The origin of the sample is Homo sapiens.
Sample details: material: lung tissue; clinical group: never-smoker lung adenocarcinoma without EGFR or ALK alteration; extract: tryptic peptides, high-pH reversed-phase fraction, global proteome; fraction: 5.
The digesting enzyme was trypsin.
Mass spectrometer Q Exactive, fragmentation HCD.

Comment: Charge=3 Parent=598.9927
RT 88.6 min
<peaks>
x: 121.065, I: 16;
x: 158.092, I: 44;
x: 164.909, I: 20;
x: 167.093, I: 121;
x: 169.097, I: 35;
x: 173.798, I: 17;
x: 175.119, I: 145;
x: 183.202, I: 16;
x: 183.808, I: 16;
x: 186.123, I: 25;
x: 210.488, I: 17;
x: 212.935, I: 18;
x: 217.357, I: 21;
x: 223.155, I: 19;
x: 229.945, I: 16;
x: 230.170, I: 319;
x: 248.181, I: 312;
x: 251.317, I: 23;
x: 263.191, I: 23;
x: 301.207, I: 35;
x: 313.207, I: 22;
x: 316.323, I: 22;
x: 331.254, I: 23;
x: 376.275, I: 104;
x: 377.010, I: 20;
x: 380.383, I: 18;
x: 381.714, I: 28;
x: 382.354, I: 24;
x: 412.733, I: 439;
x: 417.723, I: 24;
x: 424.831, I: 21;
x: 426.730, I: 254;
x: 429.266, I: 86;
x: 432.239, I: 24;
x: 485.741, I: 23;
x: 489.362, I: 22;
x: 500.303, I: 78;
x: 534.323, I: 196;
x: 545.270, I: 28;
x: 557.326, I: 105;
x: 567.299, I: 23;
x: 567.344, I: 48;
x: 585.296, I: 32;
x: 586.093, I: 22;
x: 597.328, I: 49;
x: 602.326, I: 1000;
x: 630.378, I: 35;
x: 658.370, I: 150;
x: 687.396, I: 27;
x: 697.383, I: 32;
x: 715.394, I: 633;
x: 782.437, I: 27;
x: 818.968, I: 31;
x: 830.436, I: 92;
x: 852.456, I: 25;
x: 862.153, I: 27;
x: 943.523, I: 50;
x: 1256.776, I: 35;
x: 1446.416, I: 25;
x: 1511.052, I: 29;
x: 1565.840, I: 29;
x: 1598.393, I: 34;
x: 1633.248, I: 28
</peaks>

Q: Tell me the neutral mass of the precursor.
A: The calculation (m/z − 1.00728) × 3 returns 1793.956 Da.

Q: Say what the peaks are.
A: 158.092 = y1-NH3 | 169.097 = int. PA | 175.119 = y1 | 230.170 = tag ion | 301.207 = b1 | 417.723 = b7-H2O²⁺ | 426.730 = b7²⁺ | 429.266 = b2 | 500.303 = b3 | 557.326 = b4 | 585.296 = y6-NH3 | 597.328 = b10²⁺ | 602.326 = y6 | 630.378 = a5 | 658.370 = b5 | 687.396 = a6 | 697.383 = b6-H2O | 715.394 = b6 | 830.436 = y8 | 852.456 = b7 | 943.523 = y9

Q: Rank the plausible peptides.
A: (+229.16)-AQAGTGHIIDPATSAR
Estimated probability: 99%

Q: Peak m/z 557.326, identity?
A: m/z 557.326 is b4: the first 4 residues (AQAG), charge 1+.

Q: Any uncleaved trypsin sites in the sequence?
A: There are none.